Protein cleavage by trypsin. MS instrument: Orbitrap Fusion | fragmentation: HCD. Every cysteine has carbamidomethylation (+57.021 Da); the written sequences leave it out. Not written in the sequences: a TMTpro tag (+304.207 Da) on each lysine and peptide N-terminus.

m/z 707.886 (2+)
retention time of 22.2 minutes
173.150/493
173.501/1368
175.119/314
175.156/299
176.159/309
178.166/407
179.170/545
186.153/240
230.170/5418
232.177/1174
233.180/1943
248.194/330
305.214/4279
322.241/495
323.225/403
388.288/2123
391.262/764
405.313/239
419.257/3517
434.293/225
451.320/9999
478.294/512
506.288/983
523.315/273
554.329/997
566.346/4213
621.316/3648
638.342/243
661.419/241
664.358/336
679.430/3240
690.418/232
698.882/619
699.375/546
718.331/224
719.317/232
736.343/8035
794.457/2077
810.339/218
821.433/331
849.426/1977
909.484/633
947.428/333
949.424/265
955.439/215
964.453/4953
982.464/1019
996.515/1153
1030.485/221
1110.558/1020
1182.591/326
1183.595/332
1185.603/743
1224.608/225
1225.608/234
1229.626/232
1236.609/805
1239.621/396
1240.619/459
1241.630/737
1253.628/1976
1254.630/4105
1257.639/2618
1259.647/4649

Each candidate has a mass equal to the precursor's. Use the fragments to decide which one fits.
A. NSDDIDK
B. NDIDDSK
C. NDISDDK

Answer: A (NSDDIDK). Matched b and y ions per candidate: 12 for A, 4 for B and 6 for C.

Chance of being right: 0.99
Peak assignments:
mz,ion
305.21,cleaved tag
391.26,a1
419.26,b1
434.29,y1-NH3
451.32,y1
478.29,a2
506.29,b2
566.35,y2
621.32,b3
661.42,y3-H2O
679.43,y3
698.88,parent-H2O^2
699.38,parent-NH3^2
718.33,b4-H2O
719.32,b4-NH3
736.34,b4
794.46,y4
821.43,a5
849.43,b5
909.48,y5
947.43,b6-NH3
964.45,b6
996.52,y6